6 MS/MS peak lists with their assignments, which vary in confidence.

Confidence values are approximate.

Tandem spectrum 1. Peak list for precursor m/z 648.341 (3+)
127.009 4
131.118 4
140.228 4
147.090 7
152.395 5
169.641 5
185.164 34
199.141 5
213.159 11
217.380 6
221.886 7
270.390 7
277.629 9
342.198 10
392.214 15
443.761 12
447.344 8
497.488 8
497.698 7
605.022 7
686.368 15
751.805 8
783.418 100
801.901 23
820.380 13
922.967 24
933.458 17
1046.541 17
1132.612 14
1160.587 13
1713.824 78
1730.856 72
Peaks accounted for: y(7) 783.418, y(15)-NH3 1713.824, y(15) 1730.856, a(2) 185.164, y(14)^2+ 801.901, b(8) 933.458, b(9) 1046.541, y(7)^2+ 392.214, y(6) 686.368, b(10) 1160.587, b(7) 820.380, b(2) 213.159, int(IDL) 342.198
Sequences that fit: {"VLQNDIDLLNPPAELEK + a sodium ion in place of a proton (+21.982 Da) (site open)": "40%"}
Neutral mass: 1942.001 Da

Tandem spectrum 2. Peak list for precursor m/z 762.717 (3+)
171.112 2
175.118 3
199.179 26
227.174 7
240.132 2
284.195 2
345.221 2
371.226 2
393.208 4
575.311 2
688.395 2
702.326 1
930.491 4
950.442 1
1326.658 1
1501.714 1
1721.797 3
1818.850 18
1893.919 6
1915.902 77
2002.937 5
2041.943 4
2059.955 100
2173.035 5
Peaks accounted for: y(20) 2059.955, y(18) 1915.902, a(2) 199.179, y(17) 1818.850, b(2) 227.174, y(21) 2173.035, y(19) 2002.937, y(9) 930.491, y(20)-H2O 2041.943, y(16) 1721.797, y(1) 175.118, y(5) 575.311, y(3) 345.221, b(3) 284.195, y(6) 688.395, int(IG) 171.112, b(4) 371.226, y(14) 1501.714
Sequences that fit: {"LIGSPPGYVGYTEGGQLTEAVR with a sodium ion in place of a proton (+21.982 Da); the site is not settled": "90%"}
Neutral mass: 2285.129 Da

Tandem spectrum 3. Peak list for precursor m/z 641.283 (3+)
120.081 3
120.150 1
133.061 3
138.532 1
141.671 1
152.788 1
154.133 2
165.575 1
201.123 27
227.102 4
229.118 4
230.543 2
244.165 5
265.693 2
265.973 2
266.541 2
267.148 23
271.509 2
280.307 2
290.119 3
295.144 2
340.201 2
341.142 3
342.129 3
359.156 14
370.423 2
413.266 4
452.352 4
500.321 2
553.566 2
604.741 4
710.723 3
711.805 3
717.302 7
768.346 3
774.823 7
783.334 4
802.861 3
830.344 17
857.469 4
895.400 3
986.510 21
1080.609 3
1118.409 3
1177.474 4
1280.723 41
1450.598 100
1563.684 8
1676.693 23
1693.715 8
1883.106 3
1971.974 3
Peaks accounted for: b(12) 1450.598, a(2) 201.123, y(14)-NH3 1676.693, y(3) 359.156, y(14) 1693.715, b(13) 1563.684, int(PE) 227.102, b(2) 229.118, y(3)-NH3 342.129, y(1) 133.061, y(3)-H2O 341.142
Sequences that fit: {"DLQQEIQEGEIEIPEN and a calcium ion in place of two protons (+37.947 Da), position not fixed by the fragments": "40%"}
Neutral mass: 1920.827 Da

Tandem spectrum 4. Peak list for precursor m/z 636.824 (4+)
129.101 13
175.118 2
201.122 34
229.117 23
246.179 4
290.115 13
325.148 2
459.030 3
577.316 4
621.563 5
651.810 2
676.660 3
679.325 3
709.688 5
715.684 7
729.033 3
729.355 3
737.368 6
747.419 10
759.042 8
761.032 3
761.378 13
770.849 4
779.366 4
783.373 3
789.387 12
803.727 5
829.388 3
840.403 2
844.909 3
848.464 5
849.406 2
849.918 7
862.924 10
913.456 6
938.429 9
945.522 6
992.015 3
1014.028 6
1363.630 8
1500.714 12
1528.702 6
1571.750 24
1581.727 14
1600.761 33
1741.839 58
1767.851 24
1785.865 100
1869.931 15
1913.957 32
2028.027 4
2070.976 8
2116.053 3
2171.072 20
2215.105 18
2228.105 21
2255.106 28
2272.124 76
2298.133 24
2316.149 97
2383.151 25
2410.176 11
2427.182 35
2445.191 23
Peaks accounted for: -
Sequences that fit: no confident match
Neutral mass: 2543.267 Da

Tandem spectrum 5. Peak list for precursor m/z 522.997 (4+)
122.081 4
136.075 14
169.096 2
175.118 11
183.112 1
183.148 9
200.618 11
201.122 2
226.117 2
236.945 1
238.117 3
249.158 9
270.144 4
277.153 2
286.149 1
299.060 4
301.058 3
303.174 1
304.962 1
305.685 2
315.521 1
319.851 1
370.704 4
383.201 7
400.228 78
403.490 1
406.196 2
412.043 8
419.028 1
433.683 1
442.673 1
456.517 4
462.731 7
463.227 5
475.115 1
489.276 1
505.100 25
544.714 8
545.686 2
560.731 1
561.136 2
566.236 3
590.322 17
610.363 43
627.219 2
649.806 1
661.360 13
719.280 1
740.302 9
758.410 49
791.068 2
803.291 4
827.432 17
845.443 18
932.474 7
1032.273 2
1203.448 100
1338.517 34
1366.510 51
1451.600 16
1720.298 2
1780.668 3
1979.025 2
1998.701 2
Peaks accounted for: b(10) 1203.448, y(3) 400.228, b(11) 1366.510, y(5) 610.363, a(11) 1338.517, imm. Y 136.075, y(1) 175.118, y(3)^2+ 200.618, a(2) 249.158, y(3)-NH3 383.201, b(6) 803.291, b(2) 277.153, int(PQ) 226.117, b(3) 406.196, y(5)^2+ 305.685, y(2) 303.174, y(2)-NH3 286.149
Sequences that fit: {"IYELMDAVDDYIPIPQR and a calcium ion in place of two protons (+37.947 Da), position not fixed by the fragments": "90%"}
Neutral mass: 2087.959 Da

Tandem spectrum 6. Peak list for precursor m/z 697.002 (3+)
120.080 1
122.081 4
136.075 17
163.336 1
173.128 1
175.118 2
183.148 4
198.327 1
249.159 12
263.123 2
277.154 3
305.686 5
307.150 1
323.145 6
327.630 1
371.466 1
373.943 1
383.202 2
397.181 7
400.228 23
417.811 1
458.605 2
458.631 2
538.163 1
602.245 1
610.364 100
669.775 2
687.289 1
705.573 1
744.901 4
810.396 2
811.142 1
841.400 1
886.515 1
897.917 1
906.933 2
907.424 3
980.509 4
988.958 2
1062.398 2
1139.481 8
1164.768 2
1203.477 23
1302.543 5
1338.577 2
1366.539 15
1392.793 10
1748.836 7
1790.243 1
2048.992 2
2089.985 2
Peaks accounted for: y(5) 610.364, y(3) 400.228, b(10) 1203.477, imm. Y 136.075, b(11) 1366.539, a(2) 249.159, b(10)-CH4SO 1139.481, y(15)-CH4SO 1748.836, b(11)-CH4SO 1302.543, y(5)^2+ 305.686, b(2) 277.154, y(1) 175.118, y(3)-NH3 383.202, y(15)-H2O^2+ 897.917, y(7) 886.515
Sequences that fit: {"IYELM(ox)DAVDDYIPIPQR, carrying a sodium ion in place of a proton (+21.982 Da) at an undetermined site": "40%"}
Neutral mass: 2087.984 Da

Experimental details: The sample originates from Arabidopsis thaliana. Enzyme used for proteolysis: trypsin. Measurements were performed with Q Exactive as the instrument. Peaks come from MaxQuant's processed lists, in which most multiply charged fragments are given as 1+.